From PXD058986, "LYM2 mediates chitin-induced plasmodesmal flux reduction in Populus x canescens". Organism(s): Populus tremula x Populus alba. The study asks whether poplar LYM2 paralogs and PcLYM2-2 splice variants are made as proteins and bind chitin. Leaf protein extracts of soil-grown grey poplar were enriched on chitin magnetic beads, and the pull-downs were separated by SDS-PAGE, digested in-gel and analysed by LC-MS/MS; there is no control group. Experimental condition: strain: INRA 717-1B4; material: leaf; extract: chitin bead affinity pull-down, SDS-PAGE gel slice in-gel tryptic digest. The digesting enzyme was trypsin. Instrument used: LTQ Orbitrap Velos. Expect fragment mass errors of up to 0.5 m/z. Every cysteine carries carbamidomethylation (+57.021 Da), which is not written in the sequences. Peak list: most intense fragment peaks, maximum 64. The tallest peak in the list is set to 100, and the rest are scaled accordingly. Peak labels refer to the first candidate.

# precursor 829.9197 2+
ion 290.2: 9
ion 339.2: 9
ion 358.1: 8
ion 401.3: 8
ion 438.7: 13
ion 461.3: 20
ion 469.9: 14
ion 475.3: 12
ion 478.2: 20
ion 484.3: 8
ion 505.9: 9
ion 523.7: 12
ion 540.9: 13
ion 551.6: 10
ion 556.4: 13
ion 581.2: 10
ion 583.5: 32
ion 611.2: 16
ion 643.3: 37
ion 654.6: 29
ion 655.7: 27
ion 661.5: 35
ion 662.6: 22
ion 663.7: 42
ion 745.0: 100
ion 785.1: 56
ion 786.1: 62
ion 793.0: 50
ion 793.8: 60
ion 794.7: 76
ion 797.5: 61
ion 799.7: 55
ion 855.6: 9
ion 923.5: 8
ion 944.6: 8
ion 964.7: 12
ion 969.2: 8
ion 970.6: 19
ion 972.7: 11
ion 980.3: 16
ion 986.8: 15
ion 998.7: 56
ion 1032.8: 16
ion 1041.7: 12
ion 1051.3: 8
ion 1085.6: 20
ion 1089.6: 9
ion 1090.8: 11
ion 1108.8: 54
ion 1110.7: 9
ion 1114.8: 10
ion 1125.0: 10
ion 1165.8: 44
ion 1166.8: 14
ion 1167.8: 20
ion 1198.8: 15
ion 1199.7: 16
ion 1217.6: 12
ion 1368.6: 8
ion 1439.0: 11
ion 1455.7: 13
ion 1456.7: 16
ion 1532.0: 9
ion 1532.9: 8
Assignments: y5+ = 461.3 | y10++ = 478.2 | b5+ = 551.6 | y13++ = 583.5 | y7+ = 661.5 | y14++ = 663.7 | y15++ = 745.0 | b10+ = 998.7 | b11+ = 1085.6 | y12-H2O+ = 1090.8 | y12+ = 1108.8 | y13+ = 1165.8 | y13+ isotope = 1166.8 | b12+ = 1198.8 | b15+ = 1455.7
Sequence: GIYCGPGHGVSIGSLGK
P(correct): 0.99
Other possibilities: none found
Modifications: only the fixed ones | Calculated monoisotopic mass: 1657.8246 Da | Intensity explained: 33% | Cleavages seen: 9 of 16 | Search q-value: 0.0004 | Precursor neutral mass: 1657.825 Da